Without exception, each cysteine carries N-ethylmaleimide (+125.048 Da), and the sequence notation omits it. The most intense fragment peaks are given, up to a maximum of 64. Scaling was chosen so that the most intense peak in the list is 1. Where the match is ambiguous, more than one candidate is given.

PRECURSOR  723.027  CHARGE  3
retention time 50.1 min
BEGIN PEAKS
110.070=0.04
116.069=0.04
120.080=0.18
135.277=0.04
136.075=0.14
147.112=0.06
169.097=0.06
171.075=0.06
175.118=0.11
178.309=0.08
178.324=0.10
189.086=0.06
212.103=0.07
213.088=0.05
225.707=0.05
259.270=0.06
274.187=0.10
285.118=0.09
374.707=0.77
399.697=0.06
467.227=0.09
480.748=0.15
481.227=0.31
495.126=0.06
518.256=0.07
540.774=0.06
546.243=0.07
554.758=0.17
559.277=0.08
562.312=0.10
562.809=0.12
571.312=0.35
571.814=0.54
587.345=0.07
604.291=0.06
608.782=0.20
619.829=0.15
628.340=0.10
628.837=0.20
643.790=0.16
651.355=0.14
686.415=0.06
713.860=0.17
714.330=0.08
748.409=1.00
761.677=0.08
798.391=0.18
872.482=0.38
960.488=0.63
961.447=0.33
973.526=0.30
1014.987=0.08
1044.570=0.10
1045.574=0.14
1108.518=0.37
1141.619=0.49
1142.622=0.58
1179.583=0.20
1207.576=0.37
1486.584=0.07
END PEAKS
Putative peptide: NSSRPAANYFVPDPPGPPQR
How sure: fairly high
Alternative assignments: nothing close
Mods: none
Calculated monoisotopic mass: 2166.0606 Da
Bond coverage: 7 of 19
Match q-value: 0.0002
Order taken from the database: N1-N8, P12-D13, P15-Q19
Interpreted peaks: 120.080 (F immonium) | 136.075 (Y immonium) | 169.097 (internal PA) | 175.118 (y1) | 213.088 (internal PD) | 374.707 (y7^2) | 399.697 (b8^2) | 480.748 (y9^2) | 481.227 (b9^2) | 546.243 (b10-NH3^2) | 554.758 (b10^2) | 604.291 (b11^2) | 651.355 (y6) | 748.409 (y7) | 798.391 (b8) | 960.488 (y9) | 961.447 (b9) | 1108.518 (b10) | 1179.583 (a11) | 1207.576 (b11)

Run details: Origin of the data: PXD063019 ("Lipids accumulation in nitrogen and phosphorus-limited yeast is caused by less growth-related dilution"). The study covers Yarrowia lipolytica and Rhodotorula toruloides. For digestion, trypsin was used. Fragmentation = HCD.